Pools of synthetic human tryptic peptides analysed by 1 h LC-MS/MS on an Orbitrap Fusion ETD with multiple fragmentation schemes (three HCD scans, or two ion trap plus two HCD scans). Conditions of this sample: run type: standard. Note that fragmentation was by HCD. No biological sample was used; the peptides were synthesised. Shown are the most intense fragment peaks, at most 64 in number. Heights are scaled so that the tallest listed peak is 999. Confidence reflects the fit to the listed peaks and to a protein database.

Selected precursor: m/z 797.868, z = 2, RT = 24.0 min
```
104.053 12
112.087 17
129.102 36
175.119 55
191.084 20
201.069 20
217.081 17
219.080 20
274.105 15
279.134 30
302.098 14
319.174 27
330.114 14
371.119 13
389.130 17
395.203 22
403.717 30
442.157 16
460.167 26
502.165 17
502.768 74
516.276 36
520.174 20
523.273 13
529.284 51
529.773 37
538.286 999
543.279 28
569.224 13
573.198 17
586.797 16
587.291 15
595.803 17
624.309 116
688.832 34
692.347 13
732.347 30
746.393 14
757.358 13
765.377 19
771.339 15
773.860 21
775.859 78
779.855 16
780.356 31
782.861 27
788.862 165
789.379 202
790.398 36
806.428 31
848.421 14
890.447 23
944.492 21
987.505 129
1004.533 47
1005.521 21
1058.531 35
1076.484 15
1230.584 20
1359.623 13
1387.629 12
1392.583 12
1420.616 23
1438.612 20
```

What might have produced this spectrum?
MSEGDAPTPFSRGSR
Reliability: confident, 99%
Could also be: nothing close

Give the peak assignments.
{"175.119": "y1+", "319.174": "y3+", "806.428": "y7+", "403.717": "y7++", "1004.533": "y9+", "502.768": "y9++", "538.286": "y10++", "595.803": "y11++", "624.309": "y12++", "688.832": "y13++", "732.347": "y14++", "219.080": "b2+", "520.174": "b5+", "1420.616": "b14+", "692.347": "y6-NH3+", "395.203": "y7-NH3++", "890.447": "y8-NH3+", "987.505": "y9-NH3+", "1058.531": "y10-NH3+", "529.284": "y10-H2O++", "529.773": "y10-NH3++", "586.797": "y11-H2O++", "587.291": "y11-NH3++", "1230.584": "y12-NH3+", "1359.623": "y13-NH3+", "201.069": "b2-H2O+", "330.114": "b3-H2O+", "502.165": "b5-H2O+", "573.198": "b6-H2O+", "191.084": "a2+", "788.862": "prec-H2O++", "217.081": "internal SE", "274.105": "internal SEG", "302.098": "internal EGD", "389.130": "internal SEGD", "104.053": "Imm-M", "112.087": "Imm-R-NH3"}

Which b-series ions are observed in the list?
b2, b5 and b14.

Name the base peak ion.
m/z 538.286, ion y10++, the last 10 residues (APTPFSRGSR), charge 2+.